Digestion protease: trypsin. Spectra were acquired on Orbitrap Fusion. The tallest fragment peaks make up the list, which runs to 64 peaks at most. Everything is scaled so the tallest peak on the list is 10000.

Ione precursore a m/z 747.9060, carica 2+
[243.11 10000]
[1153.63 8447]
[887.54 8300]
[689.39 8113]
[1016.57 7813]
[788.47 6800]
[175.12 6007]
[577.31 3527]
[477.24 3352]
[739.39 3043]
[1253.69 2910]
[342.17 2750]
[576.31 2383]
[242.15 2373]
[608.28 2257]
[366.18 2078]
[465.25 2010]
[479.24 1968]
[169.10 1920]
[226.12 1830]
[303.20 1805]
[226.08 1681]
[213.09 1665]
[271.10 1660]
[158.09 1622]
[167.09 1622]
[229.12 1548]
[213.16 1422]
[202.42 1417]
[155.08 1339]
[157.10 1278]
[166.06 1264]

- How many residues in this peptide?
  Its length is 14 residues.

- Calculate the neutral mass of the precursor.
  With 1.00728 as the proton mass, (m/z − 1.00728) × 2 = 1493.797 Da.

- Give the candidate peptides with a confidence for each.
  NQVHEVVLVGGSTR (prob. 99%)

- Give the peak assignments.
  internal VG = 157.10, y1-NH3 = 158.09, y1 = 175.12, internal VL = 213.16, b2-NH3 = 226.08, internal EV = 229.12, b2 = 243.11, b3 = 342.17, internal VHE = 366.18, internal VHEV = 465.25, y5 = 477.24, b4 = 479.24, y6 = 576.31, y11++ = 577.31, b5 = 608.28, y7 = 689.39, parent-NH3++ = 739.39, y8 = 788.47, y9 = 887.54, y10 = 1016.57, y11 = 1153.63